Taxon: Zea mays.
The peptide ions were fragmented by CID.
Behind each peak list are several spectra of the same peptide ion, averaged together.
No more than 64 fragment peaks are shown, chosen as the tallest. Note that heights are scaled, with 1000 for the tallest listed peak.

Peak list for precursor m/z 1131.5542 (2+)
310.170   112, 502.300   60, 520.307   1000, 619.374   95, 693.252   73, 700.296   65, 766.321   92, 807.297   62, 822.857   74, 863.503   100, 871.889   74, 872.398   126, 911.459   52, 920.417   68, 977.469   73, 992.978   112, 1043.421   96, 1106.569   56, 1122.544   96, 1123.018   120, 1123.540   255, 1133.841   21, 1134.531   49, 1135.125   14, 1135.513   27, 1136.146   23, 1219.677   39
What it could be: {"NYYHDNHVIQDMLVPLYK": "almost certain"}
Modifications: none | Molecular formula: C104H152N26O29S | Calculated monoisotopic mass: 2261.0939 Da | Intensity explained: 79% | Cleavages seen: 11 of 17 | Residues whose order the peaks leave open: N1-Y2, H4-D5, H7-V8, Q10-D11, M12-L13, Y17-K18
Assigned peaks: 310.170 y2, 502.300 y4-H2O, 520.307 y4, 619.374 y5, 693.252 b5, 700.296 b11++, 807.297 b6, 863.503 y7, 871.889 b14++, 872.398 b14++ 13C, 911.459 y15++, 920.417 b15++, 992.978 y16++, 1043.421 b8, 1106.569 y9, 1122.544 parent-H2O++, 1123.018 parent-NH3++, 1219.677 y10